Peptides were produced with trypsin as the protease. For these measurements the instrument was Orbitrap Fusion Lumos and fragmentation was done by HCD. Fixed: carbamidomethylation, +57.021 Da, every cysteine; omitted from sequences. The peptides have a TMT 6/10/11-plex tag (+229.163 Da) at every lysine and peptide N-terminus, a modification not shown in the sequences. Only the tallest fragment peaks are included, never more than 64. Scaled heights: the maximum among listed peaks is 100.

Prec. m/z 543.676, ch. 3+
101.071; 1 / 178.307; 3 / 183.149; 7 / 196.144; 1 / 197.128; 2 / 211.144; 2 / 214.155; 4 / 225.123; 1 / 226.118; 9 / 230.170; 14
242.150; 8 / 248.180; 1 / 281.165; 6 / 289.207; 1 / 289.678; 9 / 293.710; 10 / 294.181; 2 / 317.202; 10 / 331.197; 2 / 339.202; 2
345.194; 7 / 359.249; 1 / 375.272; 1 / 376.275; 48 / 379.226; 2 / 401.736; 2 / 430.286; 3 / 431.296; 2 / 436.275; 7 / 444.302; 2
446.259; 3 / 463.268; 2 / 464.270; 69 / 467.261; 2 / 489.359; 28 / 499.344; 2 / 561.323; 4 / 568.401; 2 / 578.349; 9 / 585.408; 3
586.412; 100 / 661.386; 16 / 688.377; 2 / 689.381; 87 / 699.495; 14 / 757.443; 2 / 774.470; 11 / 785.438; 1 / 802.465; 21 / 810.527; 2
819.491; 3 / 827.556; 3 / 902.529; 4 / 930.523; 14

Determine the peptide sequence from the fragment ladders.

The precursor ion at m/z 543.676 carries charge 3+, so its neutral mass is 1628.006 Da.

Beginning at water plus a proton (19.018), read the y ions from the C-terminus:
y1 376.275: +357.257 = K(+229.16)
y2 489.359: +113.084 = L/I
y3 586.412: +97.053 = P
y4 699.495: +113.083 = L/I
y5 827.556: +128.061 = Q
Last y -> MH+ (whole peptide): 801.46 = residues not identified by this step

Here is the b series, read from the N-terminus and starting from a proton (1.007):
b1 317.202: +316.195 = S with the terminal +229.16
b2 464.270: +147.068 = F
b3 561.323: +97.053 = P
b4 689.381: +128.058 = Q
b5 802.465: +113.084 = L/I
b6 930.523: +128.058 = Q

The matched peptide is SFPQIQLPLK, calculated mass 1628.007 Da. The steps do not tell L from I, so the letters chosen there are not shown by the ladders.

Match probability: 99%
Interpreted peaks:
y1: 376.28
y2: 489.36
y3: 586.41
y3(2+): 293.71
y4: 699.50
y5: 827.56
b1: 317.20
b2: 464.27
b3: 561.32
b4: 689.38
b5: 802.47
b6: 930.52
y1-NH3: 359.25
y3-H2O: 568.40
y5-NH3: 810.53
b2-H2O: 446.26
b5-NH3: 785.44
a1: 289.21
a2: 436.28
a4: 661.39
a5: 774.47
a6: 902.53
int LP-CO: 183.15
int LP: 211.14
int QI-CO: 214.16
int PQ: 226.12
int QI: 242.15
int PQI: 339.20
int PQIQ: 467.26
imm. Q: 101.07
whole tag: 230.17